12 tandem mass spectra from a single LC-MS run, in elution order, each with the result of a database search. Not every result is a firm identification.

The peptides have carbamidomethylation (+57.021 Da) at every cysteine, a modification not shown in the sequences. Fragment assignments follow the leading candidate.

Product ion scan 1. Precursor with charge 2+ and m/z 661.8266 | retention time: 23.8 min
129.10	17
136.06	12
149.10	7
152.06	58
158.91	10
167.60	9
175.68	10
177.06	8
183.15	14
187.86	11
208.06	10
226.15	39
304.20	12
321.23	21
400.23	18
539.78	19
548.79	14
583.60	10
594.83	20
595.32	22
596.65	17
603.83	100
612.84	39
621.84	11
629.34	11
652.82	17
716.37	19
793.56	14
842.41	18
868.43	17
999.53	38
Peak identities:
m/z 400.23: y3
m/z 629.34: y6
m/z 716.37: y7
m/z 226.15: b2
m/z 999.53: y10-H3PO4
m/z 548.79: y11-H3PO4^2+
m/z 321.23: b3-H2O
m/z 612.84: parent-H3PO4^2+
m/z 652.82: parent-H2O^2+
Putative peptide: KPLTS(+79.97)SSAAPQR, 65%; KPLT(+79.97)SSSAAPQR, 20%
Positional isomers that this scan does not fully resolve.

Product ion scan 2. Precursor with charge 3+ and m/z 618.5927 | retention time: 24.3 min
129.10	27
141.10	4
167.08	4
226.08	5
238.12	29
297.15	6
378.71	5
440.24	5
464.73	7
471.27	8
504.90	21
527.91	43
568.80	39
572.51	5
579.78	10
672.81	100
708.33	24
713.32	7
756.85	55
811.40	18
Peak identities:
m/z 471.27: y4
m/z 378.71: y6^2+
m/z 464.73: y8^2+
m/z 579.78: y10^2+
m/z 672.81: y12^2+
m/z 708.33: y13^2+
m/z 756.85: y14^2+
m/z 504.90: y14^3+
m/z 297.15: int. PQA
Putative peptide: SSS(+79.97)PAGETEGDREPQAR, 60%; S(+79.97)SSPAGETEGDREPQAR, 20%; SS(+79.97)SPAGETEGDREPQAR, 15%
Positional isomers that this scan does not fully resolve.

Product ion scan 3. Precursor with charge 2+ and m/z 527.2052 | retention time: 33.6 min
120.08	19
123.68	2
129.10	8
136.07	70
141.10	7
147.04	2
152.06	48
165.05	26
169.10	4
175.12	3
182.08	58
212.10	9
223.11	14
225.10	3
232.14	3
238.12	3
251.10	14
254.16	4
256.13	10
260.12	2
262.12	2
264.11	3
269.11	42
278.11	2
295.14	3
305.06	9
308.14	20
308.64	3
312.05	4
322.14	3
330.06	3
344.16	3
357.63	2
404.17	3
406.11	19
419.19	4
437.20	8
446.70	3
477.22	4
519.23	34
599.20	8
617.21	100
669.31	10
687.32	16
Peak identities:
m/z 182.08: y1
m/z 269.11: y2
m/z 437.20: y4
m/z 225.10: b2
m/z 406.11: b3
m/z 617.21: b5
m/z 357.63: b6^2+
m/z 251.10: y2-H2O
m/z 322.14: y3-H2O
m/z 419.19: y4-H2O
m/z 308.14: b3-H3PO4
m/z 519.23: b5-H3PO4
m/z 599.20: b5-H2O
m/z 260.12: b5-H3PO4^2+
m/z 308.64: b6-H3PO4^2+
m/z 687.32: b7-H3PO4
m/z 344.16: b7-H3PO4^2+
m/z 141.10: int. PA-CO
m/z 169.10: int. PA
m/z 212.10: int. PN
m/z 238.12: int. PAS-H2O
m/z 256.13: int. PAS
Putative peptide: SHT(+79.97)PNPASY, 75%; S(+79.97)HTPNPASY, 25%
Positional isomers that this scan does not fully resolve.

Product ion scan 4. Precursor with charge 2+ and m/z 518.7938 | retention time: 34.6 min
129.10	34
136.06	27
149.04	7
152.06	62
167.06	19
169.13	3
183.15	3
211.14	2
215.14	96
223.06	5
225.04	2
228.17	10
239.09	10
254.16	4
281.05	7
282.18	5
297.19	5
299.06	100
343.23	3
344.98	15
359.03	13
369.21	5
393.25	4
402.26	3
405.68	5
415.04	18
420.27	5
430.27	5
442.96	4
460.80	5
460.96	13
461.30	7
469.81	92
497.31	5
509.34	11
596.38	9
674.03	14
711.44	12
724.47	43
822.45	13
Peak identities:
m/z 215.14: y2
m/z 343.23: y3
m/z 430.27: y4
m/z 228.17: b2
m/z 822.45: b7
m/z 711.44: y7-H3PO4
m/z 211.14: b2-NH3
m/z 297.19: b3-H3PO4
m/z 509.34: b5-H3PO4
m/z 596.38: b6-H3PO4
m/z 724.47: b7-H3PO4
m/z 469.81: parent-H3PO4^2+
Putative peptide: KVS(+79.97)IVSKPV, 98%
Calculated mass: 1035.5729 Da | Mass error: +0.1 ppm | Backbone bonds with an ion: 4 of 8 | Peptide ends: one end was not made by the enzyme

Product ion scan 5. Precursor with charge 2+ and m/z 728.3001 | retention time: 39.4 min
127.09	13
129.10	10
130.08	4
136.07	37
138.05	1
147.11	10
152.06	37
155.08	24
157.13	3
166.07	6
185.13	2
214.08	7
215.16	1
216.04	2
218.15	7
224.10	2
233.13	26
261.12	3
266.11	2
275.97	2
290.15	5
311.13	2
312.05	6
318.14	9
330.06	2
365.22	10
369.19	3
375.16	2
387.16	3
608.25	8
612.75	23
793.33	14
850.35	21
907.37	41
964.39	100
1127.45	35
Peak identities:
m/z 147.11: y1
m/z 218.15: y2
m/z 365.22: y3
m/z 608.25: y4
m/z 793.33: y6
m/z 850.35: y7
m/z 907.37: y8
m/z 964.39: y9
m/z 1127.45: y10
m/z 612.75: y11^2+
m/z 129.10: y1-H2O
m/z 130.08: y1-NH3
m/z 214.08: b3-H2O
m/z 311.13: b4-H2O
m/z 127.09: int. GP-CO
m/z 155.08: int. GP
m/z 233.13: int. PY-CO
m/z 261.12: int. PY
m/z 318.14: int. GPY
m/z 375.16: int. GPYG
m/z 216.04: imm(Y(ph))
Putative peptide: SSGPYGGGGQY(+79.97)FAK, 99%
Calculated mass: 1454.5868 Da | Mass error: -0.8 ppm | Backbone bonds with an ion: 10 of 13

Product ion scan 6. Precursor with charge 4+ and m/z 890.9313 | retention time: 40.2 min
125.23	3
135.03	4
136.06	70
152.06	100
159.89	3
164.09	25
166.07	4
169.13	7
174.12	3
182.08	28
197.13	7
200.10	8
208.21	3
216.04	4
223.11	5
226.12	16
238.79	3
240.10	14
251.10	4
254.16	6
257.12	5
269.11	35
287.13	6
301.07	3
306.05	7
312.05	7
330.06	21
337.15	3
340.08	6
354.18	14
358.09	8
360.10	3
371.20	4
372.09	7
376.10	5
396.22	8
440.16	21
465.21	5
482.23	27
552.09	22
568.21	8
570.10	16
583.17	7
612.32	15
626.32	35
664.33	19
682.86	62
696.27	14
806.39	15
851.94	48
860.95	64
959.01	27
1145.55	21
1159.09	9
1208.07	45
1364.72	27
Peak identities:
m/z 182.08: y1
m/z 269.11: y2
m/z 664.33: y6
m/z 1145.55: y10
m/z 254.16: b2
m/z 626.32: b10^2+
m/z 1364.72: b11
m/z 682.86: b11^2+
m/z 860.95: b15^2+
m/z 959.01: b17^2+
m/z 251.10: y2-H2O
m/z 851.94: b15-H2O^2+
m/z 287.13: int. AQS
m/z 354.18: int. QQP
m/z 396.22: int. QPVA
m/z 440.16: int. PVY(+79.97)
m/z 482.23: int. QQQP
m/z 568.21: int. PVY(+79.97)Q
m/z 696.27: int. PVY(+79.97)QQ
m/z 216.04: imm(Y(ph))
Putative peptide: RPLEQQQPHHIPTSAPVY(+79.97)QQPQQQPVAQSY, 85%
Calculated mass: 3559.6998 Da | Mass error: -1.0 ppm | Backbone bonds with an ion: 9 of 29 | Peptide ends: one end was not made by the enzyme

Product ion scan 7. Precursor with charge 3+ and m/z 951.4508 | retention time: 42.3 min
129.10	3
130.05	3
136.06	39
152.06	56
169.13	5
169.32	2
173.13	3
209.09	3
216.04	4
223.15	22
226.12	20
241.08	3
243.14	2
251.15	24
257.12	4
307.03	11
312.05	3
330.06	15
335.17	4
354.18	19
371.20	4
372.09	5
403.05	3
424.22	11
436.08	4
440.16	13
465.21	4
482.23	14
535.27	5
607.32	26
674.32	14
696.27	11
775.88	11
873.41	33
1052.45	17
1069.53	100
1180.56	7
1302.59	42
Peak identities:
m/z 424.22: y4
m/z 674.32: y6
m/z 873.41: y8
m/z 1069.53: y10
m/z 535.27: y10^2+
m/z 775.88: y14^2+
m/z 251.15: b2
m/z 607.32: b6
m/z 1302.59: b11
m/z 129.10: y1-H2O
m/z 1180.56: y11-NH3
m/z 223.15: a2
m/z 226.12: int. QP
m/z 257.12: int. QQ
m/z 354.18: int. QQP
m/z 372.09: int. Y(+79.97)Q
m/z 440.16: int. PVY(+79.97)
m/z 482.23: int. QQPQ
m/z 696.27: int. PVY(+79.97)QQ
m/z 216.04: imm(Y(ph))
Putative peptide: HIPTSAPVY(+79.97)QQPQQQPVAQSYGGYK, 90%
Calculated mass: 2851.3331 Da | Mass error: -0.9 ppm | Backbone bonds with an ion: 7 of 24 | Peptide ends: one end was not made by the enzyme

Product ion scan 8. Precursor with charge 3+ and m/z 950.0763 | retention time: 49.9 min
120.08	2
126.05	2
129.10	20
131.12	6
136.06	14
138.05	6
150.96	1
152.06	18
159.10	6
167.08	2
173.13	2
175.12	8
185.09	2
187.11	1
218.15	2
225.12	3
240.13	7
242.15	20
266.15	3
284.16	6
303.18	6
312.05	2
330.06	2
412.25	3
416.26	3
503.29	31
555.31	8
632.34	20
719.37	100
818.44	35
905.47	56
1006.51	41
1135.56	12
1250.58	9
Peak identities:
m/z 175.12: y1
m/z 303.18: y2
m/z 416.26: y3
m/z 503.29: y4
m/z 632.34: y5
m/z 719.37: y6
m/z 818.44: y7
m/z 905.47: y8
m/z 1006.51: y9
m/z 1135.56: y10
m/z 1250.58: y11
m/z 242.15: b2
m/z 225.12: b2-NH3
m/z 187.11: int. SV
m/z 120.08: imm(F)
Putative peptide: LQKPS(+79.97)VFGNDSDDDDETSVSESLQR, 60%; LQKPSVFGNDS(+79.97)DDDDETSVSESLQR, 40%
Positional isomers that this scan does not fully resolve.

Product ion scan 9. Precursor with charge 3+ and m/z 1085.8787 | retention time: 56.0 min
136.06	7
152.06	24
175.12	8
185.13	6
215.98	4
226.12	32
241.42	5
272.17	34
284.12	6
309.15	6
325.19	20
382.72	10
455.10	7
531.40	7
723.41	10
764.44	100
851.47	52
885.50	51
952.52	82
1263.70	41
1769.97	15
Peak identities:
m/z 175.12: y1
m/z 272.17: y2
m/z 764.44: y7
m/z 382.72: y7^2+
m/z 851.47: y8
m/z 952.52: y9
m/z 1263.70: y12
m/z 185.13: b2
m/z 723.41: y14-H3PO4^2+
m/z 1769.97: y17-H3PO4
m/z 885.50: y17-H3PO4^2+
m/z 226.12: int. PQ
m/z 309.15: int. PPN
m/z 325.19: int. PQV
Putative peptide: LAQTQSSGPQTSTTPQVLS(+79.97)PTITSPPNALPR, 90%
Calculated mass: 3254.6184 Da | Mass error: -1.3 ppm | Backbone bonds with an ion: 7 of 30 | Peptide ends: one end was not made by the enzyme

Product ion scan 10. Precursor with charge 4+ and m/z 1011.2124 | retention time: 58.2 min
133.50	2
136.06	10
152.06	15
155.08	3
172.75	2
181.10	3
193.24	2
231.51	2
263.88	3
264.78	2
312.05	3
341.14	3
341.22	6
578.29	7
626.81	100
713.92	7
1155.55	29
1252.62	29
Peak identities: no assignments
Putative peptide: unidentified

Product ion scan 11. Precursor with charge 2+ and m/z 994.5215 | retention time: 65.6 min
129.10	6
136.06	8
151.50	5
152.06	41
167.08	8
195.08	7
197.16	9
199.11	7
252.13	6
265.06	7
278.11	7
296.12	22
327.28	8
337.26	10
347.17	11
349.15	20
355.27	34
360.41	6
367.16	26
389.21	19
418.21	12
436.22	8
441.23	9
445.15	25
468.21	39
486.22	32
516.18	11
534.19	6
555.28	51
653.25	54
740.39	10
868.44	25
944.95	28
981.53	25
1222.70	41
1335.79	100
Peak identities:
m/z 389.21: y4
m/z 653.25: y6
m/z 355.27: b3
m/z 1222.70: b11
m/z 1335.79: b12
m/z 555.28: y6-H3PO4
m/z 337.26: b3-H2O
m/z 327.28: a3
m/z 199.11: int. PT
m/z 265.06: int. PS(+79.97)
m/z 441.23: int. PTLE
Putative peptide: KIIPTLEEGLQLPS(+79.97)PTAT, 60%

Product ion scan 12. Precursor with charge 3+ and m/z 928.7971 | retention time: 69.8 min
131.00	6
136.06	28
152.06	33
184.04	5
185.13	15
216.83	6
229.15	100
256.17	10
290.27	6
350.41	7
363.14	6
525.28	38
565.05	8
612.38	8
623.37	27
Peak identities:
m/z 229.15: y2
m/z 623.37: y6
m/z 185.13: b2
m/z 256.17: b3
m/z 612.38: b6
m/z 525.28: b10-H3PO4^2+
Putative peptide: LAALKDEPQT(+79.97)VPDVPSFGESPPLSPI, 35%; LAALKDEPQTVPDVPSFGES(+79.97)PPLSPI, 15%; LAALKDEPQTVPDVPS(+79.97)FGESPPLSPI, 5%
Positional isomers that this scan does not fully resolve.

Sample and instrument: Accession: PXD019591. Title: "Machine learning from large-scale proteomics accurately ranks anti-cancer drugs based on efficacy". The sample was taken from Homo sapiens. Experimental condition: material: cancer cell line. Digest: trypsin. Instrument for these spectra: Q Exactive Plus.